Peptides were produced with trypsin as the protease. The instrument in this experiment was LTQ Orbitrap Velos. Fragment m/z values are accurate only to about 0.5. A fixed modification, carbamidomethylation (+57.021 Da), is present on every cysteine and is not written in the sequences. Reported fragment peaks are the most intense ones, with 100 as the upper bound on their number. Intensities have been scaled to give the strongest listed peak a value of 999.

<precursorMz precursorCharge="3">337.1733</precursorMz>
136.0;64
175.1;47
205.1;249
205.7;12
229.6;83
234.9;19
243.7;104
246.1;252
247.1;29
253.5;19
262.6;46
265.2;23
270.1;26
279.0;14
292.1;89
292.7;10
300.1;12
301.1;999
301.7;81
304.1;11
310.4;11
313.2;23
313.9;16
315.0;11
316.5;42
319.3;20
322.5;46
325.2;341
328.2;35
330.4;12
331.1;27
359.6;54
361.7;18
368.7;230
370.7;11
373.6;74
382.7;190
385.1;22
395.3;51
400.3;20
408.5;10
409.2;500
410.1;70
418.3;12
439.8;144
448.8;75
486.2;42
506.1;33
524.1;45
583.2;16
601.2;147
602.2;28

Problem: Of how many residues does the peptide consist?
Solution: It contains 8 residues.

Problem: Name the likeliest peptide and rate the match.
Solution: IRDTDYAR, very high, 99%

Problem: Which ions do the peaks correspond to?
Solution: 136.0 is immonium Y | 175.1 is y1 | 205.1 is y3 2+ | 243.7 is b4 2+ | 246.1 is y2 | 262.6 is y4 2+ | 270.1 is b2 | 292.1 is b5-H2O 2+ | 301.1 is b5 2+ | 313.2 is y5 2+ | 382.7 is b6 2+ | 385.1 is b3 | 409.2 is y3 | 410.1 is y3 isotope | 439.8 is y7-H2O 2+ | 448.8 is y7 2+ | 486.2 is b4 | 506.1 is y4-H2O | 524.1 is y4 | 601.2 is b5 | 602.2 is b5 isotope

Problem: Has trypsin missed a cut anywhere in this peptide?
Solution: After R2; 1 in total.